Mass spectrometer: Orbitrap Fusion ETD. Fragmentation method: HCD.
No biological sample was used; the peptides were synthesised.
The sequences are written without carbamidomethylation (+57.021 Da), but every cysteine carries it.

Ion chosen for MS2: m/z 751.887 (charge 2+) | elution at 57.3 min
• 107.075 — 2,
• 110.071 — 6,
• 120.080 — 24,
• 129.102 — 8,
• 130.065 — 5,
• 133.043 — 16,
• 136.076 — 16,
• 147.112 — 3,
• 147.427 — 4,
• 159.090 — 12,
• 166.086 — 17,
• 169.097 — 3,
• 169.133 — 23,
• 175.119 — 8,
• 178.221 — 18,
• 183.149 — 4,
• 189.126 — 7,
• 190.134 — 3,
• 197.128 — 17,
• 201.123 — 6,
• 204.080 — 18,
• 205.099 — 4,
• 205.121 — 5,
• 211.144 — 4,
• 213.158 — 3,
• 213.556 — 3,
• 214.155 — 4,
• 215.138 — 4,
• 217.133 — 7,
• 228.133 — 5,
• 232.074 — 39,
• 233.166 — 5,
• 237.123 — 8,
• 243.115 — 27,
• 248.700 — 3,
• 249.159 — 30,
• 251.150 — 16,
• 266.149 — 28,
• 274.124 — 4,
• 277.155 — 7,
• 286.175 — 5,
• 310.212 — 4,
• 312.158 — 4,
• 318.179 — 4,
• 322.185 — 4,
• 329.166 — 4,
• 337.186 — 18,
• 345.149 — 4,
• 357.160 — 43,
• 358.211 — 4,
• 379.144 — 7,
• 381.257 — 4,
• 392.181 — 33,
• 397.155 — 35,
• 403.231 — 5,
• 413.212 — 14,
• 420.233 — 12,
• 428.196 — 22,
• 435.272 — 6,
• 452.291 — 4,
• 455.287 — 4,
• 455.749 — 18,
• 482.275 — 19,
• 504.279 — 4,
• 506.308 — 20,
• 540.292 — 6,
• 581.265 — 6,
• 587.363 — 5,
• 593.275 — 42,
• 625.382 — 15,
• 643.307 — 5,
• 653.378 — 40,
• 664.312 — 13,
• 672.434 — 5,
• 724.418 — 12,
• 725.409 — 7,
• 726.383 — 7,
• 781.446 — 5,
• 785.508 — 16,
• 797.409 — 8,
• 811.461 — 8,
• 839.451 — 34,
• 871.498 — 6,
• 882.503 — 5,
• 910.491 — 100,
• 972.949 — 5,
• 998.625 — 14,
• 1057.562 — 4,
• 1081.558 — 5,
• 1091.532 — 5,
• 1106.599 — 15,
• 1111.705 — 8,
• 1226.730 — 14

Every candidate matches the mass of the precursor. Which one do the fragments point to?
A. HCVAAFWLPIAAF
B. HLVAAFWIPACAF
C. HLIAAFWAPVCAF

Candidate C: HLIAAFWAPVCAF.

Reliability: firm
Annotation: 166.086 = y1, 237.123 = y2, 397.155 = y3, 593.275 = y5, 664.312 = y6, 251.150 = b2, 435.272 = b4, 506.308 = b5, 653.378 = b6, 839.451 = b7, 420.233 = b7²⁺, 910.491 = b8, 455.749 = b8²⁺, 504.279 = b9²⁺, 379.144 = y3-H2O, 625.382 = a6, 811.461 = a7, 882.503 = a8, 357.160 = internal-PVC, 403.231 = internal-IAAF, 428.196 = internal-APVC, 110.071 = H immonium, 120.080 = F immonium, 133.043 = C(cam) immonium, 159.090 = W immonium